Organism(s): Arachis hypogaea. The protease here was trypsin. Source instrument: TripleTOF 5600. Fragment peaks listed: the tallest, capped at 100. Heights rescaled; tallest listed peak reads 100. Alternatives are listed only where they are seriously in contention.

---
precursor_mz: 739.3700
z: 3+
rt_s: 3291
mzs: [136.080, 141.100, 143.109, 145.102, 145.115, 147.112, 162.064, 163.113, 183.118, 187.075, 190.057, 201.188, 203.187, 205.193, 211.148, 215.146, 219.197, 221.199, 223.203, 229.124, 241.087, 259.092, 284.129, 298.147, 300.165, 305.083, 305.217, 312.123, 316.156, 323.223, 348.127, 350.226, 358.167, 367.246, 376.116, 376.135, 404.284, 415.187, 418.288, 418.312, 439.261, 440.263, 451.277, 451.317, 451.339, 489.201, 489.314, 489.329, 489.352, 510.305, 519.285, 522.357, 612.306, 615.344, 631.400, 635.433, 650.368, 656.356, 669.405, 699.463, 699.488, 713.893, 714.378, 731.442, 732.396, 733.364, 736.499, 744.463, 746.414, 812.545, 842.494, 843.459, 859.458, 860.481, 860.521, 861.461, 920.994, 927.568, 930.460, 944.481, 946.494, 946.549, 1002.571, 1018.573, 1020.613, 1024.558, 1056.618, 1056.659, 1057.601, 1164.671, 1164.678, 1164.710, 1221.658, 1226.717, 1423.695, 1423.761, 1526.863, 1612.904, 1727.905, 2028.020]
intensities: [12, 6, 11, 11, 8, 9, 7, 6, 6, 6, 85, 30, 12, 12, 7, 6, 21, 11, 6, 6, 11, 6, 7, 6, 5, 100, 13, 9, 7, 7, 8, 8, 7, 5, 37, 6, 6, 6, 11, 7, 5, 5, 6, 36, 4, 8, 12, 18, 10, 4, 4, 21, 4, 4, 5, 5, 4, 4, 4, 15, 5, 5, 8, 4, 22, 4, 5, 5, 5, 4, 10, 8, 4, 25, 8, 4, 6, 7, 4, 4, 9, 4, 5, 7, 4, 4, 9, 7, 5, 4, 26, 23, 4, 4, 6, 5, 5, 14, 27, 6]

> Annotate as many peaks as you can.
451.317 y1 +K[iTRAQ8plex] | 522.357 y2 +A | 1164.710 y7 | 713.893 y9 2+ +FD | 1612.904 y11 +SV | 1727.905 y12 +D | 920.994 y13 2+ +I | 305.083 b2 +[Acetyl]-M[Oxidation]D | 376.116 b3 +A | 489.201 b4 +I | 348.127 a3 | 733.364 prec-H2O 3+ | 367.246 int. PLR

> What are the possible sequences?
[Acetyl]-M[Oxidation]DAIDSVFDPLREFAK[iTRAQ8plex] (99%)